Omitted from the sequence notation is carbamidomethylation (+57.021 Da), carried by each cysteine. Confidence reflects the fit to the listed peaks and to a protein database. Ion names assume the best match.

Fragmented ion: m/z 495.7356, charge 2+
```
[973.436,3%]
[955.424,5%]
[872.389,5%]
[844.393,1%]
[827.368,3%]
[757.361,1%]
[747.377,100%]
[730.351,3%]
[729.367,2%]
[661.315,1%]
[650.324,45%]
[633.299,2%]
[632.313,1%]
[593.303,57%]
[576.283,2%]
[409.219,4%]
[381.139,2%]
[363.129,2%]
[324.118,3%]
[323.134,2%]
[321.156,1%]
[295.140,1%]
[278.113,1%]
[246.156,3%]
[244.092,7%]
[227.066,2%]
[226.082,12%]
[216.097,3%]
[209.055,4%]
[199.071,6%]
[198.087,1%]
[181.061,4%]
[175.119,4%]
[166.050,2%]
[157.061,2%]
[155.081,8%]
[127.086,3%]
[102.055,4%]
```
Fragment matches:
y7: 747.38
y5: 593.30
y6: 650.32
b2-H2O: 226.08
int. PG: 155.08
b2: 244.09
y3: 409.22
a1: 102.06
y1: 175.12
y2: 246.16
b3-NH3: 324.12
int. PG-CO: 127.09
y7-NH3: 730.35
a2: 216.10
b2-NH3: 227.07
b3-H2O: 323.13
y7-H2O: 729.37
b4-NH3: 381.14
y6-NH3: 633.30
y6-H2O: 632.31
y8-NH3: 844.39
Proposed peptide: ENPGPSYAR
ID confidence: firm
Modified residues: none | Formula: C42H63N13O15 | Calculated monoisotopic mass: 989.4567 Da | Mass error: -0.0 ppm | Intensity explained: 86% | Cleavages seen: 6 of 8 | Observed mass: 989.457 Da | Order not fixed by the main ion series: E1-N2, P5-S6

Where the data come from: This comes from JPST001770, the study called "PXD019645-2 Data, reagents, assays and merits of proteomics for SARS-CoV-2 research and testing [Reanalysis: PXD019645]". Digestion protease: trypsin. Mass spectrometer used: Orbitrap Fusion Lumos.